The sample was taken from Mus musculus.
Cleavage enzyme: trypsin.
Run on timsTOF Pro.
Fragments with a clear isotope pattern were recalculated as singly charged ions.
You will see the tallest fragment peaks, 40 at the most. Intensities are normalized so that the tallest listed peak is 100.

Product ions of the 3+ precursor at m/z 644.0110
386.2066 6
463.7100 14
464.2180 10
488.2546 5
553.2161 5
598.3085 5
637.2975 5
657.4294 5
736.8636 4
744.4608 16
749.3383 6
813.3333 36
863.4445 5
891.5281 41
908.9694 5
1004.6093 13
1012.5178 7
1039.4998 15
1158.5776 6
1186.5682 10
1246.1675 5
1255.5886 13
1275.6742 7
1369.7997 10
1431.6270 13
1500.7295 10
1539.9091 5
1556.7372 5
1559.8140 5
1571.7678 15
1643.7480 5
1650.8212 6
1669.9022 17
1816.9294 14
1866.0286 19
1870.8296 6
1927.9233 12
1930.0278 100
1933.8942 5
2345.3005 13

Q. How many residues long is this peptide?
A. Residue count: 16.

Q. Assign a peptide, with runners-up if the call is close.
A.
  IM(ox)HYDHLLFSLNAIVK - 99%

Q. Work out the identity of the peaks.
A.
657.4294 → y(6)
744.4608 → y(7) +S
891.5281 → y(8) +F
1004.6093 → y(9) +L
1369.7997 → y(12) +DHL
1669.9022 → y(14) +HY
1816.9294 → y(15) +M(ox)
908.9694 → y(15) 2+
813.3333 → b(6)
463.7100 → b(7) 2+ +L
1039.4998 → b(8) +L
1186.5682 → b(9) +F
637.2975 → b(10) 2+ +S
1500.7295 → b(12) +LN
1571.7678 → b(13) +A
749.3383 → b(6)-CH4SO
1255.5886 → b(10)-H2O
1158.5776 → a(9)
1930.0278 → parent
553.2161 → int HYDH

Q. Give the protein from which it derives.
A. FAST kinase domain-containing protein 2, mitochondrial (Fastkd2, Q922E6), residues 212 to 227 (other genes whose proteins hold it: 1).

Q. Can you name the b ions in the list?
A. b6, b7, b8, b9, b10, b12 and b13.

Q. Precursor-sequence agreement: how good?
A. The theoretical value, m/z 644.0134, yields a relative error of -3.7 ppm.